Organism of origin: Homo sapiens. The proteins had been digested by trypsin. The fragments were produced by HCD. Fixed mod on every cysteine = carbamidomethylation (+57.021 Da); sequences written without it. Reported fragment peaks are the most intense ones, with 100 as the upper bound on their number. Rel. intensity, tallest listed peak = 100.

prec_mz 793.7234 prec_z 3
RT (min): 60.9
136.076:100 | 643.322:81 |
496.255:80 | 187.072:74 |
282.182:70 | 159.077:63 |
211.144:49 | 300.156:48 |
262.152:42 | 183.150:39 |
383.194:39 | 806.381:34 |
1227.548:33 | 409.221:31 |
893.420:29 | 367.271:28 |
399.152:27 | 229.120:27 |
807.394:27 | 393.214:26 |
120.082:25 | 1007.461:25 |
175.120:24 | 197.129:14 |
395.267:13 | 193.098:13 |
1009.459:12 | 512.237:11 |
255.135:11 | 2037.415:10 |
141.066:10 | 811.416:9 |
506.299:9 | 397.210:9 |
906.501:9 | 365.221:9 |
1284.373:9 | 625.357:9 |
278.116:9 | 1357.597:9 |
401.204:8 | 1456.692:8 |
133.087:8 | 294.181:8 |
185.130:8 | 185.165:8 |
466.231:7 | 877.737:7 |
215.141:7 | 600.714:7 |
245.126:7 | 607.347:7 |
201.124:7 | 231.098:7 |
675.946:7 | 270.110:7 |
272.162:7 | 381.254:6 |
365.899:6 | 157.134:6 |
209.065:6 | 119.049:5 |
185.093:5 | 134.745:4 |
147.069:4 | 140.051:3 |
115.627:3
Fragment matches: 175.120: y1, 262.152: y2, 409.221: y3, 496.255: y4, 643.322: y5, 806.381: y6, 893.420: y7, 1007.461: y8, 1227.548: y10, 187.072: b2, 300.156: b3, 401.204: b4, 811.416: b8, 245.126: y2-NH3, 383.194: b4-H2O, 512.237: b5-H2O, 906.501: b9-H2O, 159.077: a2, 272.162: a3, 157.134: int AL-CO, 183.150: int PL-CO, 185.130: int AL, 197.129: int LT-H2O, 201.124: int VE-CO, 211.144: int PL, 215.141: int LT, 229.120: int VE, 231.098: int TE, 278.116: int YN, 282.182: int PLA, 395.267: int PLAI, 120.082: F immonium, 136.076: Y immonium
Hits:
  DALTEPLAIVEGYNSYFSFSR 99%
Formula: C109H159N25O35
Error: +2.2 ppm
Bond coverage: 13 of 20
Protein match: DNA-(apurinic or apyrimidinic site) endonuclease 2 (APEX2, Q9UBZ4)
Location: 54-74
Measured neutral mass: 2378.148 Da